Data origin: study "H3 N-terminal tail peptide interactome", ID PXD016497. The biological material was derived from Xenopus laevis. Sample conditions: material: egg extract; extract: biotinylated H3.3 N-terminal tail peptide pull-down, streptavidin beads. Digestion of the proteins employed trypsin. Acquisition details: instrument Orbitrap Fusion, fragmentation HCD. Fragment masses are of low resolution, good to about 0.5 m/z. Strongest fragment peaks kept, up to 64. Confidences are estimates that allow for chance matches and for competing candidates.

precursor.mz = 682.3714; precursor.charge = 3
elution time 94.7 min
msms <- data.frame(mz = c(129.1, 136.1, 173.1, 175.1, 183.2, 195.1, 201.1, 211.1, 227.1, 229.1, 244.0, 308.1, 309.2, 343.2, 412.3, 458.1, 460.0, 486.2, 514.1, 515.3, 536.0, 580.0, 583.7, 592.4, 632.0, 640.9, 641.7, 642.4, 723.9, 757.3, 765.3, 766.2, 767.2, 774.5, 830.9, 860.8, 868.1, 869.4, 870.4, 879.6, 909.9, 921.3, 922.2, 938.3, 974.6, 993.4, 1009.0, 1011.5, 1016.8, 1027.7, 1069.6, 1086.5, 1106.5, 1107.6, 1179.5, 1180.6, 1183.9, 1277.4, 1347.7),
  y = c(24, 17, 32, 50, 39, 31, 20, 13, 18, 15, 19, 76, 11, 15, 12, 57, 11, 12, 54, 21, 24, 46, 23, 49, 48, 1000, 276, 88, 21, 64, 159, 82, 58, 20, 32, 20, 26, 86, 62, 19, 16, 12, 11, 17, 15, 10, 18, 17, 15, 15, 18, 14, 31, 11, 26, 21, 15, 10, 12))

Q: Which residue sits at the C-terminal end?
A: Arginine, i.e. R.

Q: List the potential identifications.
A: PPIPMNDPPPGFRDILLR (prob. 99%)

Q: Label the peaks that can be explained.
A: y1 = 175.1, b2 = 195.1, y3^2 = 201.1, b3 = 308.1, y4 = 514.1, b5 = 536.0, y15^3 = 580.0, y10^2 = 592.4, y11^2 = 640.9, b14-H2O^2 = 757.3, b7 = 765.3, y15^2 = 869.4

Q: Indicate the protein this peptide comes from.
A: Pyruvate carboxylase (LOC108715122, A0A1L8GCZ4), residues 530 to 547.

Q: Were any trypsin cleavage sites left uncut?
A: 1, namely after R13.

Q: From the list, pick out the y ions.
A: y1, y3, y4, y10, y11 and y15.